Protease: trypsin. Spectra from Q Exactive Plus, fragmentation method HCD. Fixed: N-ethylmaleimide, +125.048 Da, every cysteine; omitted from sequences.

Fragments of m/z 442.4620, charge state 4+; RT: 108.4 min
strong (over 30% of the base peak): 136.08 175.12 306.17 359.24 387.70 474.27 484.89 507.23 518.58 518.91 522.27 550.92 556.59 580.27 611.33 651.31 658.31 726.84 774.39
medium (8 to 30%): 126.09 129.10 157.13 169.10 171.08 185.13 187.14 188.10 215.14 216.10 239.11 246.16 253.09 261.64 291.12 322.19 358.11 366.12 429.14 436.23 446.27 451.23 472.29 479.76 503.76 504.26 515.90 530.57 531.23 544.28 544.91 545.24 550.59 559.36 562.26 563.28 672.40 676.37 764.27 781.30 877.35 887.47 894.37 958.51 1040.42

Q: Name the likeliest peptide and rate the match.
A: VNTHCEALYHDIAR - 0.99

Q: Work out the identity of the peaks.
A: immonium Y at 136.08 | int AL-CO at 157.13 | y1+ at 175.12 | int AL at 185.13 | int NT-CO at 188.10 | int NT at 216.10 | int TH at 239.11 | y2+ at 246.16 | int HD at 253.09 | y5++ at 306.17 | int CE at 358.11 | y3+ at 359.24 | int HC at 366.12 | y6++ at 387.70 | int CEA at 429.14 | y4+ at 474.27 | y8++ at 479.76 | y11+++ at 484.89 | y12+++ at 518.58 | y12+++ iso1 at 518.91 | y9++ at 544.28 | y13+++ at 556.59 | y5+ at 611.33 | y10++ at 658.31 | y11++ at 726.84 | y6+ at 774.39 | y7+ at 887.47 | y8+ at 958.51
Another precursor seems to contribute: FKTGELAEEFR [z=3] - y2+ at 322.19 | y3+ at 451.23 | b5+ at 563.28 | y4+ at 580.27 | y5+ at 651.31 | b6+ at 676.37